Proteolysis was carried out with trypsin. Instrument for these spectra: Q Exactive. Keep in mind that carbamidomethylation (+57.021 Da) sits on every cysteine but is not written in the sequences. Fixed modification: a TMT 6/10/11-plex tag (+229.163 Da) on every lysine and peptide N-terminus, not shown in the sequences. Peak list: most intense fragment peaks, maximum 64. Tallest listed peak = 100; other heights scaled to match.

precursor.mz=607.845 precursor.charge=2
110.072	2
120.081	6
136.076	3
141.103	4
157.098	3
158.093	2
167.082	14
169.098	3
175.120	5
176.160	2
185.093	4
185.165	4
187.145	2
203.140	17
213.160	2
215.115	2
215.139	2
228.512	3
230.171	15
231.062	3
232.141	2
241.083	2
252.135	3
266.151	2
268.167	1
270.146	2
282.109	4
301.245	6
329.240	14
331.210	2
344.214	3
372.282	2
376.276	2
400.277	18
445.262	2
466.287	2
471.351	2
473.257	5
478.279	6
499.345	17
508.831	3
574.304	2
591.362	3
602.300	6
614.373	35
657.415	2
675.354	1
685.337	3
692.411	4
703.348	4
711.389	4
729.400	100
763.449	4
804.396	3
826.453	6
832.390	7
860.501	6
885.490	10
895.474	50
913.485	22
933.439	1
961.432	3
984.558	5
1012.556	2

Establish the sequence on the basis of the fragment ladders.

Neutral precursor mass: 1213.675 Da, from m/z 607.845 at charge 2+.

b series, read from the N-terminus, beginning at a proton (1.007):
b1 329.240: +328.233 = V with the terminal +229.16
b2 400.277: +71.037 = A
b3 499.345: +99.068 = V
b4 614.373: +115.028 = D
b5 729.400: +115.027 = D
b6 826.453: +97.053 = P
b7 913.485: +87.032 = S
b8 1012.556: +99.071 = V
Delta (MH+ - H2O - last b): 184.12 = a gap that fits A + L/I (order open)

What the steps support is VAVDDPSV<184.12>; they leave the rest open.

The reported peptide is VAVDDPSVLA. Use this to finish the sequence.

- LA: calculated 184.121, observed 184.12
The whole peptide comes to 1213.676 Da, against 1213.675 measured.

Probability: 99%
Ions assigned: 203.140 -> y2, 329.240 -> b1, 400.277 -> b2, 499.345 -> b3, 614.373 -> b4, 729.400 -> b5, 826.453 -> b6, 913.485 -> b7, 1012.556 -> b8, 711.389 -> b5-H2O, 895.474 -> b7-H2O, 301.245 -> a1, 372.282 -> a2, 471.351 -> a3, 885.490 -> a7, 984.558 -> a8, 157.098 -> internal PS-CO, 167.082 -> internal PS-H2O, 185.093 -> internal PS, 185.165 -> internal VL-CO, 213.160 -> internal VL, 231.062 -> internal DD, 230.171 -> tag ion